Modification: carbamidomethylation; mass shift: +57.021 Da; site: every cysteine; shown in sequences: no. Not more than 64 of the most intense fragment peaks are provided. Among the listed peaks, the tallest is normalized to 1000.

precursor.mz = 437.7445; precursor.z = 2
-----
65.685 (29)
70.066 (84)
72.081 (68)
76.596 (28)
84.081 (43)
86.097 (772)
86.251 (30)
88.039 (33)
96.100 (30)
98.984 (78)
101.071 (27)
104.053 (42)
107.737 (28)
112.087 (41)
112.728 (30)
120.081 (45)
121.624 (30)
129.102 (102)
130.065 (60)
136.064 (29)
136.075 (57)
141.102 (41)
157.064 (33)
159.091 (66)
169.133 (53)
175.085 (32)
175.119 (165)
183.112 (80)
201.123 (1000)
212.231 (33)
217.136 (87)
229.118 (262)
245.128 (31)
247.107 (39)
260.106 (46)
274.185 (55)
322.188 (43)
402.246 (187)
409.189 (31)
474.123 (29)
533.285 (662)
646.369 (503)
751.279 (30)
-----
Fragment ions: y1 +R 175.119, y2 +V 274.185, y3 +Q 402.246, y4 +M 533.285, y5 +I 646.369, b2 +DL 229.118, a1 88.039, a2 201.123, int(MQ) 260.106, imm(V) 72.081, imm(L/I) 86.097, imm(Q) 101.071, imm(M) 104.053, imm(R-NH3) 112.087
Hits:
* DLIMQVR (high)
Mods: none
Chemical formula: C37H67N11O11S
Calculated monoisotopic mass: 873.4742 Da
Matched intensity: 74%
Bond coverage: 5 of 6
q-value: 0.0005
Organism: Aspergillus brasiliensis
Precursor neutral mass: 873.474 Da

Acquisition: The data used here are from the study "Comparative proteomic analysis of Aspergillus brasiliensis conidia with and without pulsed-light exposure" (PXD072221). Material from Aspergillus brasiliensis CBS 101740 was analysed. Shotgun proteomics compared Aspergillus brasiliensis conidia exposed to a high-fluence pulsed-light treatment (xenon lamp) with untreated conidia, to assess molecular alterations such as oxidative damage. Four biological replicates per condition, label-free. Experimental condition: strain: CBS 101740; material: conidia; treatment: untreated control; dose: 0 J/cm2. Digestion of the proteins employed trypsin. For these measurements the instrument was Q Exactive HF.